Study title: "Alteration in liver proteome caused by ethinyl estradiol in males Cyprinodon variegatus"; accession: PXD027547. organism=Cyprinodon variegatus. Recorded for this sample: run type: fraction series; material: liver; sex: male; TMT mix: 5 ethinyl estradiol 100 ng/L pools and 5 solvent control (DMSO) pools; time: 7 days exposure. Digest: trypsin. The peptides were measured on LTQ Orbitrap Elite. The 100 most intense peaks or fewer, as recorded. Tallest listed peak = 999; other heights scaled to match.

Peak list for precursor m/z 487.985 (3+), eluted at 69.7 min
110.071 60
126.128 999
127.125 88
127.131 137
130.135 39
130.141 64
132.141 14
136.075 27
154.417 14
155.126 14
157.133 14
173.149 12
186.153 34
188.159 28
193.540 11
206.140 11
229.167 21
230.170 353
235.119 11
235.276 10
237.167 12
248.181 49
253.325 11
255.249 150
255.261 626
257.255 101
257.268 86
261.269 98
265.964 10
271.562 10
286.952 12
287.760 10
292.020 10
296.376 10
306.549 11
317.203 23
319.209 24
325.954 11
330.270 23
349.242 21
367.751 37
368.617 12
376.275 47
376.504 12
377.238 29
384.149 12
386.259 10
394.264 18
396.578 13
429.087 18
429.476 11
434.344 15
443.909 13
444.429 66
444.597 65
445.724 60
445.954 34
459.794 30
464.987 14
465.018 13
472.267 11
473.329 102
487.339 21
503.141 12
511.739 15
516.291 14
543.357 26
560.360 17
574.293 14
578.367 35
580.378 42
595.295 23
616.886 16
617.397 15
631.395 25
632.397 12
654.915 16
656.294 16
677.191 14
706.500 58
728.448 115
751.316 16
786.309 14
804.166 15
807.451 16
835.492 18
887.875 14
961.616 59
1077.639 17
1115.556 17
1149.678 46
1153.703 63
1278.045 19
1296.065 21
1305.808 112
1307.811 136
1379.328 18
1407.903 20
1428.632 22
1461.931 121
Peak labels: y(1) +K[TMT6plex] (376.275), y(2) +P (473.329), y(2)(2+) (237.167), y(4) +SA (631.395), y(5) +P (728.448), y(6)(2+) +K[TMT6plex] (543.357), b(1) +[TMT6plex]-F (377.238), b(2)(2+) +K[TMT6plex] (367.751), b(4)(2+) +PS (459.794), a(1) (349.242), a(2) (706.500), precursor (1461.931), whole tag (230.170), tag reporter (126.128), tag reporter (127.125), tag reporter (127.131), tag reporter (130.135), tag reporter (130.141), y(4) iso1 (632.397)
Call: [TMT6plex]-FK[TMT6plex]PSAPK[TMT6plex]
How sure: probable, 90%
Competing matches: none found
Modifications: a TMT 6/10/11-plex tag on the N-terminus, a TMT 6/10/11-plex tag on K2 and a TMT 6/10/11-plex tag on K7
Molecular formula: C61[13C]12H119N12[15N]3O15
Matched intensity: 45%
Bond coverage: 6 of 6
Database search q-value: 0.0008
Precursor neutral mass: 1460.933 Da